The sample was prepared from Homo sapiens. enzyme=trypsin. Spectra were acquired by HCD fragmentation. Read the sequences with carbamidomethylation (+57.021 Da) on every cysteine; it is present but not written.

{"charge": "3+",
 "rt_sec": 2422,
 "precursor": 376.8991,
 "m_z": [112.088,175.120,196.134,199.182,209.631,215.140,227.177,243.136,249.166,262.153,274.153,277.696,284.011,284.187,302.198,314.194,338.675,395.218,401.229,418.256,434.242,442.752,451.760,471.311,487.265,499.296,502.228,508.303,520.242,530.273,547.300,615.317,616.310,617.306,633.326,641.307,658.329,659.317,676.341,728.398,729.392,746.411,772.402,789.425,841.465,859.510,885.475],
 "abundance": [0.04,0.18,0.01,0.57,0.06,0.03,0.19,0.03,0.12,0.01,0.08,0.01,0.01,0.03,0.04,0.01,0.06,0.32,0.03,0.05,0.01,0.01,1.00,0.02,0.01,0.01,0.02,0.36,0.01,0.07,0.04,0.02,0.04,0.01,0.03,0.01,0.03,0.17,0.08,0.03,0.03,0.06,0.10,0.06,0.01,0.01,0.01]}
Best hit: LLLLEESRR
Confidence in the match: confident
Formula: C49H89N15O15 | Calculated mass: 1127.6663 Da | Precursor error: +8.1 ppm | Bonds covered: 7 of 8 | From protein: BRD4-interacting chromatin-remodeling complex-associated protein (BICRA, Q9NZM4) | Protein positions: 1157-1165 | Taxon: Homo sapiens | Neutral mass: 1127.675 Da
Matched peaks: y7^2+ = 451.760, a2 = 199.182, y8^2+ = 508.303, y6^2+ = 395.218, b2 = 227.177, y1 = 175.120, y5-NH3 = 659.317, y6-NH3 = 772.402, y5 = 676.341, y4^2+ = 274.153, y4-NH3 = 530.273, y3^2+ = 209.631, y5^2+ = 338.675, y6 = 789.425, y3 = 418.256, y4 = 547.300, R-NH3 immonium = 112.088, y3-NH3 = 401.229, y5-H2O = 658.329, int(LE) = 243.136, int(LE-CO) = 215.140, int(EESR) = 502.228, y7-H2O^2+ = 442.752, y8-H2O^2+ = 499.296, y2-NH3 = 314.194